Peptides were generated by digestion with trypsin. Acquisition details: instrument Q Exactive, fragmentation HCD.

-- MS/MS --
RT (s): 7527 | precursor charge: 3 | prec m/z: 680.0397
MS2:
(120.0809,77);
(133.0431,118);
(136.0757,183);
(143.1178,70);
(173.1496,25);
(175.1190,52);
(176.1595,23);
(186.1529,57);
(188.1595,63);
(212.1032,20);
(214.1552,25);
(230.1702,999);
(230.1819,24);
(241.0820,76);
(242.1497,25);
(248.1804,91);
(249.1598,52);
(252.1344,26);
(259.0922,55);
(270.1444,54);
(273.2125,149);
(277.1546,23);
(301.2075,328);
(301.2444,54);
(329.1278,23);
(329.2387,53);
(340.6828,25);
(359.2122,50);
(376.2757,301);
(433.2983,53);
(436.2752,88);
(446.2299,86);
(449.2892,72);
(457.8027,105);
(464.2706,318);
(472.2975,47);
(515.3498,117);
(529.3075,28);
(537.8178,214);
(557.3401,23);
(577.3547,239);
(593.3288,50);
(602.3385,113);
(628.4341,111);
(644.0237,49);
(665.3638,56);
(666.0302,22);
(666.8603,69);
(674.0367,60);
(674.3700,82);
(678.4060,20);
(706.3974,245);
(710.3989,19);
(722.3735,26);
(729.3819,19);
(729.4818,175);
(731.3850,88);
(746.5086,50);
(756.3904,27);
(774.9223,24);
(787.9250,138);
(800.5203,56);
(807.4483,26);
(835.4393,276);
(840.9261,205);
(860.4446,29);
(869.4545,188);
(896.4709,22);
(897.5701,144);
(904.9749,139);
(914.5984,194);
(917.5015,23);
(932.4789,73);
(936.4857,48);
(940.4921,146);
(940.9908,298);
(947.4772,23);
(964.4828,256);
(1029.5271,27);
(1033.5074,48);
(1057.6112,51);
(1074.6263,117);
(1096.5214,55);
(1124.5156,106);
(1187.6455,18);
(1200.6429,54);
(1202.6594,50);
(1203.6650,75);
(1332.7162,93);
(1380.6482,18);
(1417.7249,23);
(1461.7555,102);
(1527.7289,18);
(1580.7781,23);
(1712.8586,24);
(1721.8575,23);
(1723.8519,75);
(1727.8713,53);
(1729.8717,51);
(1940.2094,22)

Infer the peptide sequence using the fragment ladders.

The neutral mass is 2037.097 Da for the 3+ precursor at m/z 680.0397.

The y ions, taken from the C-terminus, build up from water plus a proton (19.018):
y1 376.2757: +357.2579 = K(+229.16)
y(n) 746.5086: +370.2329 = residues left unassigned
y(n) 914.5984: +168.0898 = a mass that would fit A + P
y(n) 1074.6263: +160.0279 = C(+57.02)
y(n) 1203.6650: +129.0387 = E
y(n) 1332.7162: +129.0512 = E
y(n) 1461.7555: +129.0393 = E
End of the y ladder to MH+: 576.35 = residues left unassigned

From the N-terminus, the b series, with one proton (1.007) as its origin:
b1 301.2075: +300.2002 = A with the terminal +229.16
b2 464.2706: +163.0631 = Y
b3 577.3547: +113.0841 = L/I
b4 706.3974: +129.0427 = E
b5 835.4393: +129.0419 = E
b6 964.4828: +129.0435 = E
b7 1124.5156: +160.0328 = C(+57.02)

The steps fix [+229.1629]-AYLEEEC[+57.0215][168.0898][370.2329]K[+229.1629], where a mass stands for residues that they leave open. I and L are not distinguished.

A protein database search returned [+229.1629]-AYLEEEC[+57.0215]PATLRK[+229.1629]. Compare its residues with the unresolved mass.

Gap 168.0898 -> PA (168.090)
Gap 370.2329 -> TLR (370.233)
Calculated mass 2037.097 Da; observed 2037.097 Da.

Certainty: 99%
What each peak is:
m/z 376.28: y1
m/z 746.51: y4
m/z 914.60: y6
m/z 457.80: y6 2+
m/z 1074.63: y7
m/z 537.82: y7 2+
m/z 1203.67: y8
m/z 602.34: y8 2+
m/z 1332.72: y9
m/z 666.86: y9 2+
m/z 1461.76: y10
m/z 731.39: y10 2+
m/z 787.93: y11 2+
m/z 869.45: y12 2+
m/z 301.21: b1
m/z 464.27: b2
m/z 577.35: b3
m/z 706.40: b4
m/z 835.44: b5
m/z 964.48: b6
m/z 1124.52: b7
m/z 515.35: y2-NH3
m/z 628.43: y3-NH3
m/z 729.48: y4-NH3
m/z 800.52: y5-NH3
m/z 897.57: y6-NH3
m/z 449.29: y6-NH3 2+
m/z 1057.61: y7-NH3
m/z 529.31: y7-NH3 2+
m/z 593.33: y8-H2O 2+
m/z 722.37: y10-H2O 2+
m/z 860.44: y12-H2O 2+
m/z 273.21: a1
m/z 436.28: a2
m/z 678.41: a4
m/z 807.45: a5
m/z 936.49: a6
m/z 1096.52: a7
m/z 674.04: p-H2O 3+
m/z 674.37: p-NH3 3+
m/z 241.08: EE-H2O internal
m/z 249.16: YL-CO internal
m/z 252.13: PAT-H2O internal
m/z 259.09: EE internal
m/z 270.14: PAT internal
m/z 277.15: YL internal
m/z 329.13: C[+57.0215]PA internal
m/z 133.04: imm. C(cam)
m/z 136.08: imm. Y
m/z 230.17: whole tag